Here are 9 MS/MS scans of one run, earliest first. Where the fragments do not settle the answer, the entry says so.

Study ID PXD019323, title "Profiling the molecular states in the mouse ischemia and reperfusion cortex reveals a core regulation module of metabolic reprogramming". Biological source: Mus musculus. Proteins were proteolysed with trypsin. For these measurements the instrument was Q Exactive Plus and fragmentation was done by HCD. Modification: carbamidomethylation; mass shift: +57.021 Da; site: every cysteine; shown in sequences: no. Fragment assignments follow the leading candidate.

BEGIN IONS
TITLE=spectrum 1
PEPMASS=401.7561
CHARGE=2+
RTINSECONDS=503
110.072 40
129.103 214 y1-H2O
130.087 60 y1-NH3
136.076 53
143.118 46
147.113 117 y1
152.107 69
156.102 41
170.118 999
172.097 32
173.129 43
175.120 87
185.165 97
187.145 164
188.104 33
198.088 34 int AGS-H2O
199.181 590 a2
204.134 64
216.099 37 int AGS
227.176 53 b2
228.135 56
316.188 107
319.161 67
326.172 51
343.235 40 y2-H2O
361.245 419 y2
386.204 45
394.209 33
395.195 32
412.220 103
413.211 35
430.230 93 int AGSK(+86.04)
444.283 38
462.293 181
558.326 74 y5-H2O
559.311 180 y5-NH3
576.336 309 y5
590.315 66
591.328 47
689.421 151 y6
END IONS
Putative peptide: ILAGSK(+86.04)K (very likely)
Precursor error: +2.0 ppm; Order not shown by the fragments: A3-S5

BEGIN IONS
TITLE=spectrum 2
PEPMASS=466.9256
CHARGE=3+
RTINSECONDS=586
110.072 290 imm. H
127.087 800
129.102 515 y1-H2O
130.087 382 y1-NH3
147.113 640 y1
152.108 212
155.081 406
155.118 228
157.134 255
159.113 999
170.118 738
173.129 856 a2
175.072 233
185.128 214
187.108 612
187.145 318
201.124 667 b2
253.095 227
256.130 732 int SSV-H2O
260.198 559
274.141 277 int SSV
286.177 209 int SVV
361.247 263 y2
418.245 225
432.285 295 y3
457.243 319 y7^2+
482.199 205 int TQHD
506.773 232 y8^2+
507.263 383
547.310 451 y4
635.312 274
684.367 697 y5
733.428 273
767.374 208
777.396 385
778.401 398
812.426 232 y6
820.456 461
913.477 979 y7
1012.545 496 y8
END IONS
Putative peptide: LSSVVTQHDAK(+86.04)K (very likely)
Precursor error: +2.5 ppm; Taxon: Mus musculus; Order not shown by the fragments: L1-S2, S3-V4

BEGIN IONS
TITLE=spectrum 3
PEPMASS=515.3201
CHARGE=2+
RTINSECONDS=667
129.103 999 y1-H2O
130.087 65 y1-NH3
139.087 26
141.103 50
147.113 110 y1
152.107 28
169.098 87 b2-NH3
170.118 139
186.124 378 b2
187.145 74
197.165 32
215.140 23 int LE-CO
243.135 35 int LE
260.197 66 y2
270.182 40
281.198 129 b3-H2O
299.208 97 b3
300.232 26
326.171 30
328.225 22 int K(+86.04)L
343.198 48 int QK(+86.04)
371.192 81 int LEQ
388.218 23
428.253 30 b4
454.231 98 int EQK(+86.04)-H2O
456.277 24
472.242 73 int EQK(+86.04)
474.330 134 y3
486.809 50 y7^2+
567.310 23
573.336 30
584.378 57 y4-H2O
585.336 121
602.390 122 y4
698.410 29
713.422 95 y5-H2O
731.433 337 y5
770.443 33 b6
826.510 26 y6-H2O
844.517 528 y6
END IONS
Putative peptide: GKLEQK(+86.04)LK (very likely)
Precursor error: +2.6 ppm; Order not shown by the fragments: none

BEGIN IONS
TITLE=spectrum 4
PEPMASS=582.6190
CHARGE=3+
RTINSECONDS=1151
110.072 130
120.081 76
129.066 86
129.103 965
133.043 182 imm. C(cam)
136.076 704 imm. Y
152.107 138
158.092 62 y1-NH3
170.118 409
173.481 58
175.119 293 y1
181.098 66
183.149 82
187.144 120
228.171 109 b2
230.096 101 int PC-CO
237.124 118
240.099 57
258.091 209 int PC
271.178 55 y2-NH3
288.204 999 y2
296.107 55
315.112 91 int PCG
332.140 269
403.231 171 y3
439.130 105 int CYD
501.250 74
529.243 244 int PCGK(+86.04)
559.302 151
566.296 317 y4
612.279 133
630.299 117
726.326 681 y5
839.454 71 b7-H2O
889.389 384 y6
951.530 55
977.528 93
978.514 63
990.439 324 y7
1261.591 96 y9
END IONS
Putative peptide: KVPCGK(+86.04)TYCYDLR (very likely)
Precursor error: +4.3 ppm; Taxon: Mus musculus; Order not shown by the fragments: K1-V2, P3-C4, G5-K6

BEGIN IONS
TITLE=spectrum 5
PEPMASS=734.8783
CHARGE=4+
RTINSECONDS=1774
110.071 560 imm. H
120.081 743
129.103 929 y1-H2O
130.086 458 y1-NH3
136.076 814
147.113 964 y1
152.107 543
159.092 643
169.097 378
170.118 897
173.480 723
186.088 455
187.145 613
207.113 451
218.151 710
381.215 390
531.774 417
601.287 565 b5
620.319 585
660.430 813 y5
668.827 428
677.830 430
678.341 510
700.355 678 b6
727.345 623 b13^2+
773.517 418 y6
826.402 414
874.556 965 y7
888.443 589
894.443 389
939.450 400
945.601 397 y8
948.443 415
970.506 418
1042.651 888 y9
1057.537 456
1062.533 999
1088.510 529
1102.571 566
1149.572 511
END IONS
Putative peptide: DKEDLVCSAALHNPQESPATLTK(+86.04)VVK (toss-up)

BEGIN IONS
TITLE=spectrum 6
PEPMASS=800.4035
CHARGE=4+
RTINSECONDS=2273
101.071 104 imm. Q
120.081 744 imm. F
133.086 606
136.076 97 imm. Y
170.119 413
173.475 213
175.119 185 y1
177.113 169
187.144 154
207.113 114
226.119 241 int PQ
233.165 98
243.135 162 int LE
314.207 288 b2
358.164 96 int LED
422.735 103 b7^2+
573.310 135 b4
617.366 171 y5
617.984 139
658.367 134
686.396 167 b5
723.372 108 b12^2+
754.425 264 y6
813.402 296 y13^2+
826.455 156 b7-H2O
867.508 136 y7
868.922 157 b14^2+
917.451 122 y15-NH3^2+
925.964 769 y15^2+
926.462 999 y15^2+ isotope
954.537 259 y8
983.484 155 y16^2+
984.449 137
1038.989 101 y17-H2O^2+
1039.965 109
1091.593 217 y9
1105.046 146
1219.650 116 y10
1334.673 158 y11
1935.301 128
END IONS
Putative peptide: VK(+86.04)MQLASFLEDPQYQDQHSLHTEVIR (likely)

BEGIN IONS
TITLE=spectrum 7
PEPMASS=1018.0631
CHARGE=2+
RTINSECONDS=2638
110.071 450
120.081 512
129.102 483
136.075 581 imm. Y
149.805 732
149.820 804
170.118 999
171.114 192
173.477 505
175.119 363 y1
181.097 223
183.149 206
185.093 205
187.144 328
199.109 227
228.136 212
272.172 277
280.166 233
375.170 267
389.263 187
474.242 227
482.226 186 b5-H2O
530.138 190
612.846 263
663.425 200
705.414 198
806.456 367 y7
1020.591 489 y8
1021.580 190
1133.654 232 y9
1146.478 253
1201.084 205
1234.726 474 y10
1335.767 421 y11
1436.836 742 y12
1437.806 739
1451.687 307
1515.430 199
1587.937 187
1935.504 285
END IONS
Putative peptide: VDSPTVTTTLK(+86.04)NLGALYR (toss-up)

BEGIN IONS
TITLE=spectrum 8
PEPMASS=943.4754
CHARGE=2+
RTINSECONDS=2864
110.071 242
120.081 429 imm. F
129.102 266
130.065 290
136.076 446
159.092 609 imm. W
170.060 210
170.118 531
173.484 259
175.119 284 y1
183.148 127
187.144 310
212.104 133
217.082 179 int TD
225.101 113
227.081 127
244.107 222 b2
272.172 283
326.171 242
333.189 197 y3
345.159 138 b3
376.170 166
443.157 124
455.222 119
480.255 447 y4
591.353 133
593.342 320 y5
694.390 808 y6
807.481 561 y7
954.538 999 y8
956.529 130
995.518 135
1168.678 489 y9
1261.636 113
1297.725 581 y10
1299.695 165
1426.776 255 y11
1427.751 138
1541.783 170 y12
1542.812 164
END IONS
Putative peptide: WGTDEEK(+86.04)FITIFGTR (very likely)
Precursor error: +5.5 ppm; Taxon: Mus musculus; Order not shown by the fragments: W1-G2, G13-T14

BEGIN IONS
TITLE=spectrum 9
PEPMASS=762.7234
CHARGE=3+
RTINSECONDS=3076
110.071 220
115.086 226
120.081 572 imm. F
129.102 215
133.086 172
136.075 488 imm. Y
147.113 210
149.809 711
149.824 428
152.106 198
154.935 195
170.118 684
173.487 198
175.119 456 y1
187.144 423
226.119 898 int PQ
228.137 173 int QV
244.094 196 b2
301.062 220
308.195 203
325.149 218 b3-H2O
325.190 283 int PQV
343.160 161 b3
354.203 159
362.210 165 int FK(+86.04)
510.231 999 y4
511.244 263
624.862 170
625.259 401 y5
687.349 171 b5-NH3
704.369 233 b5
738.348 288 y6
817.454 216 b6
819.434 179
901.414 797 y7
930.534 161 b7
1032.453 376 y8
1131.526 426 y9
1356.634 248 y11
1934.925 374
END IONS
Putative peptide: ENVFK(+86.04)LLPQVMYLDGYDR (very likely)
Precursor error: +3.6 ppm; Taxon: Mus musculus; Order not shown by the fragments: E1-N2, F4-K5, P8-Q9, G15-D17